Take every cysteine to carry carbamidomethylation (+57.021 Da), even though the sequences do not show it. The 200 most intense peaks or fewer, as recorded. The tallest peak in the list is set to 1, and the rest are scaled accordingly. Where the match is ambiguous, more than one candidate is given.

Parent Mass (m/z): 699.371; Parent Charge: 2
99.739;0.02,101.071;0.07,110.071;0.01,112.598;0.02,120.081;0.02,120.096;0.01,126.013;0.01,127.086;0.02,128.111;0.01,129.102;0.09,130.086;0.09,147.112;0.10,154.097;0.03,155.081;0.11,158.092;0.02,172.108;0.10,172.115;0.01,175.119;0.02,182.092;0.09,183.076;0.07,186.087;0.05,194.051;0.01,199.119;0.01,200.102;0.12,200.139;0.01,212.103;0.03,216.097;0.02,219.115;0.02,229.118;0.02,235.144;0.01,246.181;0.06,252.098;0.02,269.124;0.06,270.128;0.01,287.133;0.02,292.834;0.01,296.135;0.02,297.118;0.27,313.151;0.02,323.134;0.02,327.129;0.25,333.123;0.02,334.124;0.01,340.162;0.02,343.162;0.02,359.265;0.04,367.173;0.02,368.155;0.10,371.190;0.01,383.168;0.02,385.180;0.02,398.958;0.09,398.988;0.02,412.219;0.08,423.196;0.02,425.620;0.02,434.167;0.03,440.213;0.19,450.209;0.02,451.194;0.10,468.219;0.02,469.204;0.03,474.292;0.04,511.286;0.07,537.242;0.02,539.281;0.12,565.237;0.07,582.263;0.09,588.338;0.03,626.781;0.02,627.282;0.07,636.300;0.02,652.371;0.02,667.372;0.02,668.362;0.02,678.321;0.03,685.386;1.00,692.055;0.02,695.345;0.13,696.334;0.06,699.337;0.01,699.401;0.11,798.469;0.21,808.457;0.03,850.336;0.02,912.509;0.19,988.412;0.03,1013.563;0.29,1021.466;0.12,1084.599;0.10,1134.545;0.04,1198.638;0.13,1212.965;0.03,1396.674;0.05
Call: QANATNLPNDLVK (99%)
Mods: none; Intensity explained: 75%; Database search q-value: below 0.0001; Species: Schistosoma mansoni; Measured neutral mass: 1396.727 Da; Residues the ladder does not order: Q1-A2
Marked peaks:
| m/z | ion |
|---|---|
| 101.07 | a(1) |
| 129.10 | y(1)-H2O |
| 130.09 | y(1)-NH3 |
| 147.11 | y(1) |
| 158.09 | internal AN-CO |
| 172.11 | a(2) |
| 182.09 | b(2)-H2O |
| 183.08 | b(2)-NH3 |
| 186.09 | internal AN |
| 200.10 | b(2) |
| 212.10 | internal PN |
| 216.10 | internal TN |
| 229.12 | internal DL |
| 246.18 | y(2) |
| 269.12 | internal NAT-H2O |
| 270.13 | internal NAT-H2O 13C |
| 287.13 | internal NAT |
| 296.14 | b(3)-H2O |
| 297.12 | b(3)-NH3 |
| 327.13 | internal PND |
| 343.16 | internal NDL |
| 359.27 | y(3) |
| 367.17 | b(4)-H2O |
| 368.16 | b(4)-NH3 |
| 385.18 | b(4) |
| 440.21 | internal LPND |
| 468.22 | b(5)-H2O |
| 469.20 | b(5)-NH3 |
| 474.29 | y(4) |
| 539.28 | internal PNDLV |
| 582.26 | b(6)-H2O |
| 588.34 | y(5) |
| 667.37 | y(6)-H2O |
| 668.36 | y(6)-NH3 |
| 685.39 | y(6) |
| 695.35 | b(7)-H2O |
| 696.33 | b(7)-NH3 |
| 798.47 | y(7) |
| 912.51 | y(8) |
| 1013.56 | y(9) |
| 1021.47 | b(10)-H2O |
| 1084.60 | y(10) |
| 1134.55 | b(11)-H2O |
| 1198.64 | y(11) |

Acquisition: The sample analysed here came from Schistosoma mansoni. The sample: material: esophageal fragment of adult worm; time: adult, 45 days after mouse infection. Digestion was done with trypsin. The experiment used Q Exactive HF as its mass spectrometer.